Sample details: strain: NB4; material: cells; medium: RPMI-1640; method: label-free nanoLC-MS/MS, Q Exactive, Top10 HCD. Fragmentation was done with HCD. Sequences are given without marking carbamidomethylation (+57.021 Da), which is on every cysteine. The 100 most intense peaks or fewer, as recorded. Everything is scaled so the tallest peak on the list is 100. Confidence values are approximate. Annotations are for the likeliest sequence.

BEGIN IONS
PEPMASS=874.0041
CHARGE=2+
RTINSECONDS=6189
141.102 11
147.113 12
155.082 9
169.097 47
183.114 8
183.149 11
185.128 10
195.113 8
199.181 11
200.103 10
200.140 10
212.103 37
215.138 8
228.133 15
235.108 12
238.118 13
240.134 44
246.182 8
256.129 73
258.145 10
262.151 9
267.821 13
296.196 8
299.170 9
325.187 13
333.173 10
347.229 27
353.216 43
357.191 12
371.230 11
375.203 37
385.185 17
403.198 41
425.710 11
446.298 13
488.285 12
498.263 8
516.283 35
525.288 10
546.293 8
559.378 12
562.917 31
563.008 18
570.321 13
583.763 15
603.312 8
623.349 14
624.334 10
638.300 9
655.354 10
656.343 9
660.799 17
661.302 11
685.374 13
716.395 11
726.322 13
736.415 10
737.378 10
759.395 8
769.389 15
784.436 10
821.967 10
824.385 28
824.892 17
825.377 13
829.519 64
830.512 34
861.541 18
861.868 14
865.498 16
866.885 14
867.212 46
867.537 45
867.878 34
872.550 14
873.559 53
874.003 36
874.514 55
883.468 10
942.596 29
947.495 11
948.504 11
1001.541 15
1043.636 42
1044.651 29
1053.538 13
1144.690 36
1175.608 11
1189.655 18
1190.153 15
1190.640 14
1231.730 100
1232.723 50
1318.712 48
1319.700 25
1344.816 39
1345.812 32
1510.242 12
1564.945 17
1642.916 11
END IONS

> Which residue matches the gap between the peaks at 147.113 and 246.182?
The separation is 99.069, consistent with valine (V) at residue mass 99.068.

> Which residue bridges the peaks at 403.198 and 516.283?
The interval measures 113.085 and matches leucine or isoleucine (L/I), residue mass 113.084.

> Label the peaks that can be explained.
- y1 +K, 147.113
- y2 +V, 246.182
- y3 +T, 347.229
- y4 +V, 446.298
- y5 +L, 559.378
- y8 +GNV, 829.519
- y9 +L, 942.596
- y10 +T, 1043.636
- y11 +T, 1144.690
- y12 +S, 1231.730
- y13 +L, 1344.816
- b2 +PA, 169.097
- b3 +S, 256.129
- b4 +F, 403.198
- b5 +L, 516.283
- b6 +S, 603.312
- b3-H2O, 238.118
- b4-H2O, 385.185
- b5-H2O, 498.263
- a2, 141.102
- a3, 228.133
- a4, 375.203
- a5, 488.285
- prec-NH3^2, 865.498
- prec^2, 874.003
- y12 M+1, 1232.723
- y13 M+1, 1345.812

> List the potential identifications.
PASFLSTTLGNVLVTVK
Reliability: firm
Not ruled out: none

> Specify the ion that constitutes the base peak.
The m/z 1231.730 peak is y12, meaning the last 12 residues (STTLGNVLVTVK), charge 1+.

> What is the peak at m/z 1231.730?
The signal at m/z 1231.730 corresponds to y12, namely the last 12 residues (STTLGNVLVTVK), charge 1+.

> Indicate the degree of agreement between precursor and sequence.
Using the theoretical m/z of 874.0036, one obtains an error of +0.5 ppm.